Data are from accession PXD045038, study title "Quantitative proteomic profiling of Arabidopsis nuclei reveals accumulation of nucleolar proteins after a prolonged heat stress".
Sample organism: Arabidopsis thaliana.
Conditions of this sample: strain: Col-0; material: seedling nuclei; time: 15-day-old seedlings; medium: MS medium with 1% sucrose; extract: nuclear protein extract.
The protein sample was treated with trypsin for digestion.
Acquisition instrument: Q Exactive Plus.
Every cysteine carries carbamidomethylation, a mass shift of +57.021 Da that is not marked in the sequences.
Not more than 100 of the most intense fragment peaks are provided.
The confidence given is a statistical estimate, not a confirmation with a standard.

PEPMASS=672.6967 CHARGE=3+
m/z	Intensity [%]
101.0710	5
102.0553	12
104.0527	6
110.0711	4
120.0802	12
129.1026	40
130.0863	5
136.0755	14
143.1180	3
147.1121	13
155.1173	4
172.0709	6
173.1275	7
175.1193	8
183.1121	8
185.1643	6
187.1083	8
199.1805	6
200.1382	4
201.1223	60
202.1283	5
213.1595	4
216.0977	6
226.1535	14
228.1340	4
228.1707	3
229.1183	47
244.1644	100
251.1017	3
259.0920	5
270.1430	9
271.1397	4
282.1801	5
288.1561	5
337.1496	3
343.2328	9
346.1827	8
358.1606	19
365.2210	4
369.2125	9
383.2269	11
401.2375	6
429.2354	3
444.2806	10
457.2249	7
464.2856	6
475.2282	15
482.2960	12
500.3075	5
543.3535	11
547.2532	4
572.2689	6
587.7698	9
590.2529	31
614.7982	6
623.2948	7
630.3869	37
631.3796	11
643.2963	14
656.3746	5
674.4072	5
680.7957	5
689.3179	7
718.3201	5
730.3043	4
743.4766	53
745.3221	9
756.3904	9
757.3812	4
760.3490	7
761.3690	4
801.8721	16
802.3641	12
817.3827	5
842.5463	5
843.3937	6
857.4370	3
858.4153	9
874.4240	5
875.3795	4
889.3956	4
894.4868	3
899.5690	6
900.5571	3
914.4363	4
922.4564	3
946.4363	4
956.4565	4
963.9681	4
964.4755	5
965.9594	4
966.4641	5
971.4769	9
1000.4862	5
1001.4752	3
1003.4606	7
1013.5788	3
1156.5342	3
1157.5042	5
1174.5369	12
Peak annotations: 147.1121 [y1], 244.1644 [y2], 343.2328 [y3], 444.2806 [y4], 543.3535 [y5], 630.3869 [y6], 743.4766 [y7], 842.5463 [y8], 899.5690 [y9], 1013.5788 [y10], 894.4868 [y17^2], 229.1183 [b2], 358.1606 [b3], 457.2249 [b4], 874.4240 [b8], 1003.4606 [b9], 1174.5369 [b11], 587.7698 [b11^2], 129.1026 [y1-18], 130.0863 [y1-17], 226.1535 [y2-18], 1156.5342 [b11-18], 1157.5042 [b11-17], 201.1223 [a2], 429.2354 [a4], 172.0709 [int(NG)], 185.1643 [int(VL-28)], 187.1083 [int(SV)], 200.1382 [int(KA)], 213.1595 [int(VL)], 228.1707 [int(VK)], 259.0920 [int(EE)], 270.1430 [int(SVT-18)], 271.1397 [int(NGV)], 288.1561 [int(SVT)], 401.2375 [int(LSVT)], 102.0553 [imm(E)], 104.0527 [imm(M)]
Best match: VEEVKASMENGVLSVTVPK
Confidence: 0.99
Modifications: none
Calculated monoisotopic mass: 2015.0609 Da
Error: +3.7 ppm
Cleavages seen: 14 of 18
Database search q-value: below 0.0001